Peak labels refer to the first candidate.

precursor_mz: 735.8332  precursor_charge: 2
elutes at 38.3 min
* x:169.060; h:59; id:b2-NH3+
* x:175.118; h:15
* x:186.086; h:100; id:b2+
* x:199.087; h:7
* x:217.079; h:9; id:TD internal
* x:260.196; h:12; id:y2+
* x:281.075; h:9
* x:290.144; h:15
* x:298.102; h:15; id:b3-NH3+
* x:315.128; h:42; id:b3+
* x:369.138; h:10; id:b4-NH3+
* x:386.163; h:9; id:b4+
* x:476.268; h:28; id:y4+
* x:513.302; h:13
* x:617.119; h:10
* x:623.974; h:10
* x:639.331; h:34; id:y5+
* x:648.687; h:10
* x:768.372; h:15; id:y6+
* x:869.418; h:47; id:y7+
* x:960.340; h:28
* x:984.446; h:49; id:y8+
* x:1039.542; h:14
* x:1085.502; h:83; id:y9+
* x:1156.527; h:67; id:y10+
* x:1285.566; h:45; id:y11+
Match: GQEATDTEYSEIK
Probability: 0.99
Alternatives: nothing close
Elemental formula: C61H95N15O27
Error: -0.2 ppm
From protein: Sialic acid-binding Ig-like lectin 9 (SIGLEC9, Q9Y336)
Protein's organism: Homo sapiens
Observed mass: 1469.652 Da
Order not fixed by the main ion series: G1-Q2, S10-E11, I12-K13

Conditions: Sample origin: Homo sapiens. Recorded for this sample: material: monocyte culture supernatant (secretome); method: SDS-PAGE in-gel digest, nanoLC-MS/MS Q Exactive HCD, label-free. Peptides were produced with trypsin as the protease. Method used for fragmentation: HCD.